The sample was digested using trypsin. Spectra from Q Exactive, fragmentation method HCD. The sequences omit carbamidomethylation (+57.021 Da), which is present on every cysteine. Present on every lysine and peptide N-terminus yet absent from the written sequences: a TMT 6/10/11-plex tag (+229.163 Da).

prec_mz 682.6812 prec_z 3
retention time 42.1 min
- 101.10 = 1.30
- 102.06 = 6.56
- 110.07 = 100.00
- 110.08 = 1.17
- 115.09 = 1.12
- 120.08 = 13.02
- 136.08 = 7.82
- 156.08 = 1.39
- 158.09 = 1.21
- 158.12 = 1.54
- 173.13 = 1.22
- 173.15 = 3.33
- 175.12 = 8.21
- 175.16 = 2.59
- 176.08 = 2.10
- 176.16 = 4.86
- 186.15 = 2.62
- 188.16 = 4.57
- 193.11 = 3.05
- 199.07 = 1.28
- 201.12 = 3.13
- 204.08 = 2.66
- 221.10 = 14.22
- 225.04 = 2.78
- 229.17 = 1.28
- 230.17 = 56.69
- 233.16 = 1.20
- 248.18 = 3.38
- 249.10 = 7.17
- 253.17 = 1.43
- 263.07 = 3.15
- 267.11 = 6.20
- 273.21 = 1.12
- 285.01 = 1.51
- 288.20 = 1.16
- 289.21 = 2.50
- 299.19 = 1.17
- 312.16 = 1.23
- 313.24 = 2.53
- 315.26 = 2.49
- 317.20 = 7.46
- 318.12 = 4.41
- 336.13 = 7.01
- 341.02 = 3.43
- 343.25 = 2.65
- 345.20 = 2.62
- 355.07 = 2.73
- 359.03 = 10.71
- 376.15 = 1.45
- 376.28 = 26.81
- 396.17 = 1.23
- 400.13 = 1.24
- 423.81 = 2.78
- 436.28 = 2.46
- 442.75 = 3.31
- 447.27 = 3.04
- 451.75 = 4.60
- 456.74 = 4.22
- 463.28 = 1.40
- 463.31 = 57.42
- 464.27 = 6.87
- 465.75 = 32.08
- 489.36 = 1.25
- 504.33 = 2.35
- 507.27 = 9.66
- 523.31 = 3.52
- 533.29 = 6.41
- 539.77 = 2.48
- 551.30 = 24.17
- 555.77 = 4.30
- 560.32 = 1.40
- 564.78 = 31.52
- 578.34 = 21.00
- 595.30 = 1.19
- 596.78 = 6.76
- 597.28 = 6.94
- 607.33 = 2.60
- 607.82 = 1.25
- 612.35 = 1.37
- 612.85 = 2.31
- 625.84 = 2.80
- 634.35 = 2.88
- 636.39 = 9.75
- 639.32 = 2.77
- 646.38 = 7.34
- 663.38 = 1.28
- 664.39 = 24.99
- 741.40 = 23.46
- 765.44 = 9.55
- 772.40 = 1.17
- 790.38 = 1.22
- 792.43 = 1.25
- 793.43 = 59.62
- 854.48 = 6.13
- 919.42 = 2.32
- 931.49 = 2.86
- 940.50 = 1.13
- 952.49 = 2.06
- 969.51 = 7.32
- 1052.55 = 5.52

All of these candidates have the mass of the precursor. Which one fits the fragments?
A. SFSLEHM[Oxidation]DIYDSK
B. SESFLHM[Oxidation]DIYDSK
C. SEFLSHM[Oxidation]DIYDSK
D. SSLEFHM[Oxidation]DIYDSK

The answer is A. Totals of matched b and y ions: 13 for A, 10 for B, 10 for C and 10 for D.

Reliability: almost certain, 99%
Interpreted peaks:
ion	m/z
imm E	102.06
imm H	110.07
imm F	120.08
imm Y	136.08
int SL-CO	173.13
int SL	201.12
whole tag	230.17
int EH-H2O	249.10
int M[Oxidation]D	263.07
int EH	267.11
a1	289.21
b1	317.20
int M[Oxidation]DI	376.15
y1	376.28
int HM[Oxidation]D	400.13
a2	436.28
b6-H2O++	456.74
y2	463.31
b2	464.27
b6++	465.75
a3	523.31
b3-H2O	533.29
b3	551.30
y3-H2O	560.32
y3	578.34
b8++	596.78
b8++ M+1	597.28
a4	636.39
b4-H2O	646.38
b4	664.39
y4	741.40
a5	765.44
b5	793.43
y5	854.48
y6-NH3	952.49
y6	969.51
y7-CH4SO	1052.55